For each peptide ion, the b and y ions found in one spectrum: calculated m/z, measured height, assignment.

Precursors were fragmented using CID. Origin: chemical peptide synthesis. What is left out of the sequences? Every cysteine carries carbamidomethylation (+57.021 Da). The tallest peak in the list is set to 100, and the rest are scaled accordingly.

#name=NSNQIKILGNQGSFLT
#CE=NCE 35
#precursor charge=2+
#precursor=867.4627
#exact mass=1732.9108
mass,I(rel),Ion
316.125,1,b3
380.218,2,y3
444.184,9,b4
456.269,1,b8++
467.250,1,y4
524.271,5,y5
557.268,28,b5
589.332,1,y11++
605.831,2,b11++
634.341,4,b12++
652.330,14,y6
677.857,6,b13++
685.363,10,b6
709.904,1,y13++
751.392,44,b14++
766.373,16,y7
798.447,54,b7
807.934,98,b15++
810.441,4,y15++
823.394,62,y8
911.531,100,b8
936.479,28,y9
968.552,15,b9
1049.563,14,y10
1082.595,16,b10
1177.658,29,y11
1210.654,17,b11
1267.675,5,b12
1290.742,8,y12
1354.707,12,b13
1418.800,2,y13
1501.776,4,b14
1532.843,1,y14
1614.860,1,b15

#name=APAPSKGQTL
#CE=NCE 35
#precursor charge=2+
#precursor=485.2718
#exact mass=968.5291
mass,I(rel),Ion
169.097,26,b2
233.150,8,y2
240.134,33,b3
276.661,1,b6++
305.171,1,b7++
337.187,2,b4
361.208,1,y3
365.708,18,y7++
369.201,1,b8++
401.227,45,y8++
418.230,1,y4
419.725,13,b9++
424.219,1,b5
449.753,55,y9++
546.325,2,y5
552.314,4,b6
609.336,1,b7
633.357,6,y6
730.409,100,y7
737.394,11,b8
801.446,32,y8
838.442,3,b9
898.499,1,y9

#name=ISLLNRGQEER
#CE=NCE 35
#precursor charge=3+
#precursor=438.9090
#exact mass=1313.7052
mass,I(rel),Ion
175.119,2,y1
201.123,16,b2
217.106,1,y3++
281.135,1,y4++
304.162,6,y2
309.646,2,y5++
314.207,2,b3
349.221,1,b6++
377.732,1,b7++
387.696,2,y6++
427.292,8,b4
433.204,14,y3
444.718,6,y7++
501.260,34,y8++
506.283,2,b9++
541.334,1,b5
557.802,100,y9++
561.263,1,y4
570.804,1,b10++
601.318,66,y10++
618.284,2,y5
697.436,1,b6
754.457,1,b7
882.516,1,b8

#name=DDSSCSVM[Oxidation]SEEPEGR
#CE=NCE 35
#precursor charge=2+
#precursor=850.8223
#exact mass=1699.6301
mass,I(rel),Ion
318.093,1,b3
361.183,2,y3
402.180,1,y7++
405.125,1,b4
458.236,100,y4
475.698,1,y8++
525.232,1,y9++
565.156,3,b5
587.278,50,y5
648.763,2,y11++
652.188,3,b6
716.321,15,y6
751.256,6,b7
793.309,3,y14++
803.353,53,y7
898.292,11,b8
950.388,64,y8
985.324,5,b9
1049.457,12,y9
1114.366,16,b10
1136.489,28,y10
1243.409,73,b11
1340.462,1,b12
1383.552,1,y12
1469.504,9,b13
1470.583,1,y13
1526.526,2,b14

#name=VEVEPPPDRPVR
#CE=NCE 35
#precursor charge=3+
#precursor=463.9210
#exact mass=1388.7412
mass,I(rel),Ion
175.119,1,y1
186.124,1,y3++
229.118,20,b2
264.174,1,y4++
274.187,1,y2
321.688,1,y5++
328.187,4,b3
370.214,1,y6++
371.240,1,y3
418.741,4,y7++
457.229,4,b4
467.267,3,y8++
510.261,1,b9++
527.341,1,y4
531.788,12,y9++
554.282,1,b5
581.322,100,y10++
608.322,1,b11++
642.368,1,y5
645.844,7,y11++
651.335,1,b6
739.421,1,y6
836.474,1,y7
863.415,1,b8
933.526,1,y8
1116.568,1,b10

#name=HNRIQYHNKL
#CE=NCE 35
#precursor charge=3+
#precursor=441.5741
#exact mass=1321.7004
mass,I(rel),Ion
132.102,2,y1
204.609,2,b3++
252.109,3,b2
256.153,1,y4++
260.197,12,y2
261.151,3,b4++
325.180,5,b5++
337.685,1,y5++
374.240,10,y3
406.712,3,b6++
475.241,57,b7++
511.299,2,y4
521.294,2,b4
532.263,100,b8++
536.307,14,y8++
593.328,72,y9++
596.310,57,b9++
649.353,3,b5
674.362,2,y5
802.421,1,y6
812.416,7,b6
915.505,1,y7
949.475,1,b7

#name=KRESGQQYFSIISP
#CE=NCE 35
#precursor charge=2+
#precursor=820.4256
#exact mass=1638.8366
mass,I(rel),Ion
285.203,1,b2
316.187,1,y3
407.712,1,b7++
414.246,1,b3
429.271,1,y4
489.244,1,b8++
501.278,3,b4
516.303,1,y5
558.299,1,b5
562.778,3,b9++
606.294,6,b10++
662.836,28,b11++
686.358,3,b6
719.378,67,b12++
756.378,4,y13++
762.894,100,b13++
814.417,2,b7
826.435,1,y7
954.493,1,y8
977.480,5,b8
1082.552,1,y9
1124.548,6,b9
1139.573,1,y10
1211.580,3,b10
1226.605,1,y11
1324.664,5,b11
1355.648,1,y12
1437.749,4,b12
1511.749,1,y13
1524.781,1,b13

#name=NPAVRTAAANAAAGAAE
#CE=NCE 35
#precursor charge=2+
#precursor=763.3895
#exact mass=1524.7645
mass,I(rel),Ion
212.103,1,b2
219.098,1,y2
283.140,1,b3
290.135,1,y3
347.156,7,y4
382.208,2,b4
391.219,1,b8++
418.193,12,y5
426.738,1,b9++
483.759,1,b10++
489.230,10,y6
519.278,3,b11++
538.310,6,b5
554.797,7,b12++
560.267,10,y7
572.789,1,y13++
590.315,11,b13++
618.826,31,b14++
622.323,1,y14++
639.357,5,b6
654.344,100,b15++
657.842,2,y15++
674.310,15,y8
689.863,79,b16++
706.368,4,y16++
710.394,21,b7
745.348,20,y9
781.432,24,b8
816.385,9,y10
852.469,28,b9
887.422,2,y11
966.512,18,b10
988.469,4,y12
1037.549,20,b11
1108.586,33,b12
1144.571,6,y13
1179.623,31,b13
1236.644,6,b14
1243.639,3,y14
1307.682,5,b15
1314.676,1,y15
1378.719,1,b16
1411.729,1,y16

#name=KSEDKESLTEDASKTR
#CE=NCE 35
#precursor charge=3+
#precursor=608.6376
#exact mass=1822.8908
mass,I(rel),Ion
173.092,1,b3++
175.119,1,y1
216.134,1,b2
246.150,1,y4++
276.167,4,y2
281.669,3,y5++
294.653,1,b5++
339.182,5,y6++
345.177,2,b3
359.174,1,b6++
402.690,1,b7++
403.704,1,y7++
404.262,4,y3
454.228,7,y8++
459.232,2,b8++
460.204,8,b4
491.294,16,y4
509.756,2,b9++
510.770,3,y9++
554.286,6,y10++
562.331,17,y5
574.278,3,b10++
588.299,6,b5
618.807,1,y11++
631.791,7,b11++
667.310,2,b12++
677.358,20,y6
682.854,26,y12++
710.826,1,b13++
717.341,2,b6
740.368,14,y13++
774.873,5,b14++
804.889,19,y14++
806.400,19,y7
825.397,2,b15++
848.405,100,y15++
907.448,14,y8
917.457,3,b8
1018.505,1,b9
1020.532,2,y9
1107.564,3,y10
1147.548,1,b10
1236.607,1,y11
1262.575,1,b11
1333.612,1,b12
1364.702,1,y12
1420.644,1,b13
1479.729,1,y13

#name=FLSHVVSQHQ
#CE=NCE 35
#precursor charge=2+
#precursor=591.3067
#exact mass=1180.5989
mass,I(rel),Ion
261.160,9,b2
284.135,31,y2
342.197,1,b6++
348.192,7,b3
349.185,1,y6++
412.194,3,y3
417.714,36,y7++
449.743,1,b8++
461.230,100,y8++
485.251,17,b4
499.226,63,y4
518.272,90,b9++
584.319,42,b5
598.294,44,y5
683.388,56,b6
697.363,48,y6
770.420,10,b7
834.422,19,y7
898.478,30,b8
921.454,41,y8
1034.538,3,y9
1035.537,30,b9

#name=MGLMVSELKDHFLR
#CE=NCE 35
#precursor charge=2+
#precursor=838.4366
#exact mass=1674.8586
mass,I(rel),Ion
288.203,4,y2
302.153,17,b3
433.194,6,b4
435.271,9,y3
464.772,1,y7++
495.262,1,b9++
529.293,1,y8++
532.262,6,b5
572.330,100,y4
619.294,1,b6
621.305,1,b11++
622.343,15,y10++
687.357,60,y5
687.864,60,y11++
694.839,1,b12++
744.406,15,y12++
748.337,5,b7
751.381,1,b13++
772.916,13,y13++
815.452,41,y6
861.421,6,b8
928.536,38,y7
989.516,4,b9
1057.579,20,y8
1104.543,48,b10
1144.611,88,y9
1241.602,7,b11
1243.679,29,y10
1374.720,7,y11
1388.670,5,b12
1487.804,1,y12
1501.754,10,b13
1544.825,1,y13

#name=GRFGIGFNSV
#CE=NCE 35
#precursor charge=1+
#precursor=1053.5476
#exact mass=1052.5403
mass,I(rel),Ion
319.161,6,y3
361.198,15,b3
418.220,13,b4
466.230,3,y4
523.251,9,y5
531.304,17,b5
588.325,25,b6
636.335,22,y6
693.357,24,y7
735.394,24,b7
840.425,48,y8
849.437,90,b8
936.469,100,b9
996.526,15,y9